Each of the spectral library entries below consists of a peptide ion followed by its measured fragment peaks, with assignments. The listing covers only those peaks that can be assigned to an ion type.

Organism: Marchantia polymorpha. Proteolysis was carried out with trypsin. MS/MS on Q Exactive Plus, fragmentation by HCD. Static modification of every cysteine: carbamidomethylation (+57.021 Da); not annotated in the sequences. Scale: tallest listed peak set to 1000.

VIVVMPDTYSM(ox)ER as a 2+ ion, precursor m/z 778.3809
136.075 <156> [imm(Y)] 171.149 <91> [int VV-CO] 175.118 <64> [y1] 185.164 <367> [a2] 199.144 <176> [int VV] 213.159 <719> [b2]
231.116 <56> [int VM] 312.227 <830> [b3] 330.184 <114> [int VVM] 383.301 <128> [a4] 411.296 <312> [b4] 443.267 <150> [int IVVM]
459.186 <66> [y7++] 507.712 <221> [y8++] 573.227 <119> [y9++] 738.342 <78> [y6-CH4SO] 802.338 <139> [y6] 950.419 <598> [y8-CH4SO]
1014.417 <1000> [y8] 1081.459 <198> [y9-CH4SO] 1145.457 <328> [y9] 1180.530 <140> [y10-CH4SO] 1244.526 <226> [y10] 1279.602 <93> [y11-CH4SO]
1343.592 <118> [y11]
Reliability: 99%